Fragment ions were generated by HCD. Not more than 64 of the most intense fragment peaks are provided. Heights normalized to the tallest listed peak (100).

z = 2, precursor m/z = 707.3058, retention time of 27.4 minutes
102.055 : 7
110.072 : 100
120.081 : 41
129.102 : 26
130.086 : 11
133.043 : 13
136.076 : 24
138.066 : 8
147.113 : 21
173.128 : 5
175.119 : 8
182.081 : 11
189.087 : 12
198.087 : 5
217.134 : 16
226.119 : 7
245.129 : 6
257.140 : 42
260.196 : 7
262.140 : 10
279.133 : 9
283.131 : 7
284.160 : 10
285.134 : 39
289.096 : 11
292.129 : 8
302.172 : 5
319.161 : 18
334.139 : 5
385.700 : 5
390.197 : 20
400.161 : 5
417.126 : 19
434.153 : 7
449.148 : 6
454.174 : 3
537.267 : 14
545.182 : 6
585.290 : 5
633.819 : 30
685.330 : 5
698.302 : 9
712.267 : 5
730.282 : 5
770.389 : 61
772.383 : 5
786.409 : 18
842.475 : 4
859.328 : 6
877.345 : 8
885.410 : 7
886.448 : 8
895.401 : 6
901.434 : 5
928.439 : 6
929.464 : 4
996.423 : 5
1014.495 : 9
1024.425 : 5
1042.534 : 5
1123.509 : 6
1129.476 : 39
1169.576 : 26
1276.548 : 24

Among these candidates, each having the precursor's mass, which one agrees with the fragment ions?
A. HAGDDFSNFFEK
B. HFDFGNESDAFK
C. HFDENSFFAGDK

Select C (HFDENSFFAGDK).

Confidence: very strong, 99%
Labelled peaks:
102.055: Imm-E
110.072: Imm-H
120.081: Imm-F
129.102: y1-H2O
130.086: y1-NH3
147.113: y1
257.140: a2
262.140: y2
285.134: b2
319.161: y3
390.197: y4
400.161: b3
537.267: y5
698.302: p-H2O²⁺
712.267: b6-H2O
730.282: b6
859.328: b7-H2O
877.345: b7
885.410: y8
996.423: a8
1024.425: b8
1129.476: y10
1276.548: y11